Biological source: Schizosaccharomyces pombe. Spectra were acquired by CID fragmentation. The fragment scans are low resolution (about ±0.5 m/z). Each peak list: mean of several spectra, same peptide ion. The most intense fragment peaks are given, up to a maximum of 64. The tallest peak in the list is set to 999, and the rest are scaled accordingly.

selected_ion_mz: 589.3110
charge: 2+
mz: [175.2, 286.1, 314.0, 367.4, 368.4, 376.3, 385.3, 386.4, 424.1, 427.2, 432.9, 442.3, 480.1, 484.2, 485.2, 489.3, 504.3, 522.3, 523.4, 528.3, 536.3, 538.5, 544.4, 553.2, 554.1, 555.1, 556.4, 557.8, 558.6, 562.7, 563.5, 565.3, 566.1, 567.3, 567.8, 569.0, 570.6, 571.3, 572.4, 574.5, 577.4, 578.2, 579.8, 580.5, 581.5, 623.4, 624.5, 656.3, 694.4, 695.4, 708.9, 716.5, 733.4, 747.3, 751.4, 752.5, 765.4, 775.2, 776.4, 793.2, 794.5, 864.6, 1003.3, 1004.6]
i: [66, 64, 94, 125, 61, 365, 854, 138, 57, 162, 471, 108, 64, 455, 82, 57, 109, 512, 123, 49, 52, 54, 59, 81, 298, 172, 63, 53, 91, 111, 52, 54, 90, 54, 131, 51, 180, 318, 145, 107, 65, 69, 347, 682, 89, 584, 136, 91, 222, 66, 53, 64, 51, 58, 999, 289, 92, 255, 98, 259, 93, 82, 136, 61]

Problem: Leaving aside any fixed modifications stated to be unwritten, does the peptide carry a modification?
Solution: Yes, it bears cyclised carbamidomethylation on C1.

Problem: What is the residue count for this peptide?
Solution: The peptide has 11 residues.

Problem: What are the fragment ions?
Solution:
  175.2 y1+
  385.3 y3+
  522.3 y4+
  623.4 y5+
  694.4 y6+
  751.4 y7+
  376.3 y7++
  864.6 y8+
  432.9 y8++
  489.3 y9++
  314.0 b3+
  427.2 b4+
  484.2 b5+
  656.3 b7+
  793.2 b8+
  504.3 y4-H2O+
  733.4 y7-H2O+
  286.1 a3+
  765.4 a8+
  580.5 precursor-H2O++
  386.4 y3+ M+1
  485.2 b5+ M+1
  523.4 y4+ M+1
  624.5 y5+ M+1
  695.4 y6+ M+1
  752.5 y7+ M+1

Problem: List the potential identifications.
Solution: C(pyrocam)GIIGATHPLR
Estimated confidence: confident, 99%
Close rivals: none in contention

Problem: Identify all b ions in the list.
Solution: b3, b4, b5, b7 and b8.

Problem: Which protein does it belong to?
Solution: Uncharacterized protein C19F5.03 (SPBC19F5.03, O60162), residues 405 to 415.

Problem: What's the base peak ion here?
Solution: Identity of m/z 751.4: y7+ - the last 7 residues (GATHPLR), charge 1+.